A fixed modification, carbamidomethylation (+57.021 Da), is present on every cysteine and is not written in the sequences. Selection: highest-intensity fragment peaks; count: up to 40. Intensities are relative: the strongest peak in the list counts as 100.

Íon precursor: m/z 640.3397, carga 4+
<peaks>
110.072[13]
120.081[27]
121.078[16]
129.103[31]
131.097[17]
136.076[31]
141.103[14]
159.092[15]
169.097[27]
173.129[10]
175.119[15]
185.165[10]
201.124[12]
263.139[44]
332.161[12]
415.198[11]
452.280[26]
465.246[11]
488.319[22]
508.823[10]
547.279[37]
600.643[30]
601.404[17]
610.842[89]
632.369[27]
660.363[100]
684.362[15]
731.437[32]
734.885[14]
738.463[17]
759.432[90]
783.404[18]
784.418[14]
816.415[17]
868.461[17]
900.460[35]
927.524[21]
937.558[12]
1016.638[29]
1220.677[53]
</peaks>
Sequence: RFGWIVPAYTM(ox)PADAQHITVLR (confident, 99%)
Chemical formula: C118H180N32O30S
Theoretical neutral mass: 2557.3264 Da
Precursor error: +1.3 ppm
Matched intensity: 79%
Bond coverage: 12 of 21
Protein: Glutamate decarboxylase 2 (GAD2, Q42472)
Observed mass: 2557.330 Da
Residues the ladder does not order: R1-W4, P7-A8, P12-D14, A15-Q16, T19-L21
Fragment matches:
110.07: H immonium
120.08: F immonium
136.08: Y immonium
141.10: int PA-CO
159.09: W immonium
169.10: int PA
173.13: int TV-CO
175.12: y1
201.12: int TV
332.16: int PAY
488.32: y4
547.28: b4
600.64: y16+++
601.40: y5
610.84: y11++
632.37: a5
660.36: b5
684.36: y12++
731.44: a6
734.89: y13++
738.46: y6
759.43: b6
784.42: y14-CH4SO++
816.42: y14++
868.46: y16-CH4SO++
900.46: y16++
927.52: b8
937.56: y8
1220.68: y11

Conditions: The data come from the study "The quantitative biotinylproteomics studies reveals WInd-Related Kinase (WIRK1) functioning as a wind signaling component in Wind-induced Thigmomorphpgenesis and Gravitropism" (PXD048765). Taxonomy: Arabidopsis thaliana. Sample conditions: material: aerial parts; treatment: wind 4 m/s for 5 min; genotype: MKK1-TurboID transgenic. Note that the instrument was Orbitrap Fusion Lumos.